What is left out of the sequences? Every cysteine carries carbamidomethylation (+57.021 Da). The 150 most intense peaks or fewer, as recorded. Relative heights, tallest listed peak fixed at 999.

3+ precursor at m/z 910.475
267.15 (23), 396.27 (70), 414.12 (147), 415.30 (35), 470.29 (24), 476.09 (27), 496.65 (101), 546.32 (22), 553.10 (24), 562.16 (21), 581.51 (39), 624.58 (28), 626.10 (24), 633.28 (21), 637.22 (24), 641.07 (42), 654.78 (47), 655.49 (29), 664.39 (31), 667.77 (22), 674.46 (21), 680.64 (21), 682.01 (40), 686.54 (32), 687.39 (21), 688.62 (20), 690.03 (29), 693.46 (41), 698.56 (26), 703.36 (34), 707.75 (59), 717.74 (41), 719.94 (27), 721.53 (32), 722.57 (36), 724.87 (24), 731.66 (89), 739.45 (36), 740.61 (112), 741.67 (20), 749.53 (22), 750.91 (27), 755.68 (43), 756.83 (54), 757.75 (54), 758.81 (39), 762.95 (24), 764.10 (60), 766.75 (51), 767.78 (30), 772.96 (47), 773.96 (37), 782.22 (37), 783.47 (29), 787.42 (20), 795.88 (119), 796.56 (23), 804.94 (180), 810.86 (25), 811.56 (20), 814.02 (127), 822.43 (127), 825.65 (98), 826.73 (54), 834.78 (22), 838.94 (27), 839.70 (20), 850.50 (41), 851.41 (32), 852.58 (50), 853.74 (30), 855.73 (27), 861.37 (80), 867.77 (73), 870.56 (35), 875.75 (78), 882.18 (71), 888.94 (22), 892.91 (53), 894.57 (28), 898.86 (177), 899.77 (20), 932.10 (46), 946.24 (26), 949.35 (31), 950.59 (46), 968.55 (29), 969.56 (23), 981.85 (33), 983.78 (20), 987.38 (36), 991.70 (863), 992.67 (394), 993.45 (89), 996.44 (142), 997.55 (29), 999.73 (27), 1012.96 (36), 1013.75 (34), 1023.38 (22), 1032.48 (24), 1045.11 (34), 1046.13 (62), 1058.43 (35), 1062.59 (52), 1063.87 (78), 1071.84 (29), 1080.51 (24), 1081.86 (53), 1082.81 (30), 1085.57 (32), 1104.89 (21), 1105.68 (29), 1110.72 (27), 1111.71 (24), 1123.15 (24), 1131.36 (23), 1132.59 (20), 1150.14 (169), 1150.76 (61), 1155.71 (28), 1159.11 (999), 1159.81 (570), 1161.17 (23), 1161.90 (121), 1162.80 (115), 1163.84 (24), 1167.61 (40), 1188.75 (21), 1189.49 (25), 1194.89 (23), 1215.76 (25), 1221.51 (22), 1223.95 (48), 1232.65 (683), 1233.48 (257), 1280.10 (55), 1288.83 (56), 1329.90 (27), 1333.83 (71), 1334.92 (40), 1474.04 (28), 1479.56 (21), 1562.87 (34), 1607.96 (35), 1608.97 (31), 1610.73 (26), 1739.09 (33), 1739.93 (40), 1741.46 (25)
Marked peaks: 686.54 [y6]; 894.57 [y8]; 991.70 [y9]; 1161.90 [y11]; 1232.65 [y12]; 1333.83 [y13]; 1562.87 [y16]; 825.65 [y17^2]; 996.44 [y20^2]; 1159.11 [y23^2]; 414.12 [b3]; 1080.51 [b9]; 1167.61 [b10]; 496.65 [y9^2 or y15-H2O^3]; 740.61 [b14-H2O^2 or y22^3]; 861.37 [b17-H2O^2 or b17-NH3^2]; 415.30 [b3 13C]; 992.67 [y9 13C]; 1233.48 [y12 13C]; 1334.92 [y13 13C]
Top hit: EHFPEVEVISGTATAGIPHAAFIAEK[+8.0142] [99%]
Explained intensity: 43%

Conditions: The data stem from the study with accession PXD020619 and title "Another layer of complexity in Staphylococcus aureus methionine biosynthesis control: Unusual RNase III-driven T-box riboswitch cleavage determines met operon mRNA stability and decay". Species sampled: Staphylococcus aureus subsp. aureus str. Newman. Enzyme: trypsin. The method of fragmentation was CID. Fragment m/z values are accurate only to about 0.5.